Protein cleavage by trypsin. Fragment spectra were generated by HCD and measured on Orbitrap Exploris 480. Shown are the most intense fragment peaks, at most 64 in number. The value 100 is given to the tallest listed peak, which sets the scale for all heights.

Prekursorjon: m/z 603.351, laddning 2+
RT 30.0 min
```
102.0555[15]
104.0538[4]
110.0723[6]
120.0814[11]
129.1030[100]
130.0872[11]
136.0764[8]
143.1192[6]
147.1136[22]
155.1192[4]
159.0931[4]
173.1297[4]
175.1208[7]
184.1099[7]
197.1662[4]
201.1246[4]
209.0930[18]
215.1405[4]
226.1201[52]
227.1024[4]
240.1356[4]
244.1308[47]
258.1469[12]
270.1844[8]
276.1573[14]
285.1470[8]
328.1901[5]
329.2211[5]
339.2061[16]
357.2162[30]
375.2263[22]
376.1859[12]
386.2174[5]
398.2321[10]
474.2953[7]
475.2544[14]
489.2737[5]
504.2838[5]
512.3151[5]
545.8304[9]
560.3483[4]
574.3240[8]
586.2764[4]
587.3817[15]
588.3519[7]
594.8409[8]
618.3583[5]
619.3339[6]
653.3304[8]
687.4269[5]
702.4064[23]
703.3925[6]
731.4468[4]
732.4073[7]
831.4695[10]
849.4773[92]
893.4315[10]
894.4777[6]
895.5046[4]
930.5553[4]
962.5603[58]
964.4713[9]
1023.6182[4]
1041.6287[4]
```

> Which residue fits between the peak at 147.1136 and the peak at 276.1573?
The spacing of 129.0437 matches glutamate (E), whose residue mass is 129.0426.

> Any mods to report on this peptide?
None.

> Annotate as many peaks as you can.
147.1136 (y1), 276.1573 (y2), 375.2263 (y3), 474.2953 (y4), 587.3817 (y5), 702.4064 (y6), 849.4773 (y7), 962.5603 (y8), 545.8304 (y9 2+), 244.1308 (b2), 357.2162 (b3), 504.2838 (b4), 831.4695 (b7), 129.1030 (y1-H2O), 130.0872 (y1-NH3), 258.1469 (y2-H2O), 226.1201 (b2-H2O), 227.1024 (b2-NH3), 339.2061 (b3-H2O), 329.2211 (a3), 328.1901 (int. DLV), 376.1859 (int. IFD), 475.2544 (int. FDLV), 489.2737 (int. IFDL), 102.0555 (imm E), 120.0814 (imm F)

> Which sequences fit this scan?
DKIFDLVVEK
Probability: 90%
Other possibilities: none

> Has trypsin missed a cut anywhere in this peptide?
1 altogether: after K2.